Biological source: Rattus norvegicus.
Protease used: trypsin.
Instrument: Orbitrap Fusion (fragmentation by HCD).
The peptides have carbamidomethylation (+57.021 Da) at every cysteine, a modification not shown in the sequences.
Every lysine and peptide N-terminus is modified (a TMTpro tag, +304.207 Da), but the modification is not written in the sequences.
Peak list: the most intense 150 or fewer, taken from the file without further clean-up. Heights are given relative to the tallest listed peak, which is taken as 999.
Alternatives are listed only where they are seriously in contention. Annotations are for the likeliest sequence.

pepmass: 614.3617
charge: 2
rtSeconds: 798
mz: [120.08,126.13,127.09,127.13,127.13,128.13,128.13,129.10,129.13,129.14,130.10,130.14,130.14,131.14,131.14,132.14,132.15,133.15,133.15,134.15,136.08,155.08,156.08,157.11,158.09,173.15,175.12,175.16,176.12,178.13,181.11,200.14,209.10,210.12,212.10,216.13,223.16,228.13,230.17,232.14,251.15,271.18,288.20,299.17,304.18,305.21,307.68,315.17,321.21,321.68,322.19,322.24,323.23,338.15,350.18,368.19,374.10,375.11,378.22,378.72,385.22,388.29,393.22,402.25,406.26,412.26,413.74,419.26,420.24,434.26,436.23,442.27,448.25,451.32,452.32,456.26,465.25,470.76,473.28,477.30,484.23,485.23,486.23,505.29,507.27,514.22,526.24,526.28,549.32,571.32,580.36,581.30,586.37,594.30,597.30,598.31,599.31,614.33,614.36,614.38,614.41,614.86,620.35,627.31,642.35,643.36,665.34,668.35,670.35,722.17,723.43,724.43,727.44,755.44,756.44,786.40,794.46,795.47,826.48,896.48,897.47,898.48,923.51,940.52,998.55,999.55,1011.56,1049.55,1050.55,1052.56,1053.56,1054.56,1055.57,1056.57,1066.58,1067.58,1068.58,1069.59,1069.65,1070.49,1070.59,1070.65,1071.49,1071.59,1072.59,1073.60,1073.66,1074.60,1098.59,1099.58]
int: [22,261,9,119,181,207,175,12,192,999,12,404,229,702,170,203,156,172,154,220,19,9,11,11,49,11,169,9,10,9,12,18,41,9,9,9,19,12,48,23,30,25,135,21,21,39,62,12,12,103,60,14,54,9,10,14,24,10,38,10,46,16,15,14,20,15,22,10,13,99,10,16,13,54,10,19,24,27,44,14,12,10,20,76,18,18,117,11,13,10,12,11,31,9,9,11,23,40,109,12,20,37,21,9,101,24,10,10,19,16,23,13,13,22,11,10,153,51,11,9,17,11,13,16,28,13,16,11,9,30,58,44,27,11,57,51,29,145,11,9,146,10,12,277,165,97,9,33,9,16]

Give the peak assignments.
- y1 +R, 175.12
- y2 +L, 288.20
- y3 +N, 402.25
- y4 +A, 473.28
- y5 +L, 586.37
- y6 +H, 723.43
- y7 +A, 794.46
- b1 +E, 434.26
- b2 +A, 505.29
- b3 +H, 642.35
- b4 +L, 755.44
- b4++, 378.22
- b5 +A, 826.48
- b5++, 413.74
- b6 +N, 940.52
- b6++, 470.76
- y1-H2O, 157.11
- y1-NH3, 158.09
- y2-NH3, 271.18
- y3-NH3, 385.22
- y4-NH3, 456.26
- a1, 406.26
- a2, 477.30
- a4, 727.44
- precursor++, 614.36
- internal-LAN, 299.17
- internal-AHL, 322.19
- internal-AHLA, 393.22
- internal-LANL, 412.26
- internal-HLAN, 436.23
- cleaved tag, 305.21
- tag reporter, 126.13
- tag reporter, 127.13
- tag reporter, 127.13
- tag reporter, 128.13
- tag reporter, 128.13
- tag reporter, 129.13
- tag reporter, 129.14
- tag reporter, 130.14
- tag reporter, 130.14
- tag reporter, 131.14
- tag reporter, 131.14
- tag reporter, 132.14
- tag reporter, 132.15
- tag reporter, 133.15
- tag reporter, 133.15
- tag reporter, 134.15
- y1 M+1, 176.12
- b4++ M+1, 378.72
- precursor++ M+1, 614.86
- b3 M+1, 643.36
- y6 M+1, 724.43
- b4 M+1, 756.44
- y7 M+1, 795.47

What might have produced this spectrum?
EAHLANLR
ID confidence: 0.99

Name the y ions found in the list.
y1, y2, y3, y4, y5, y6 and y7.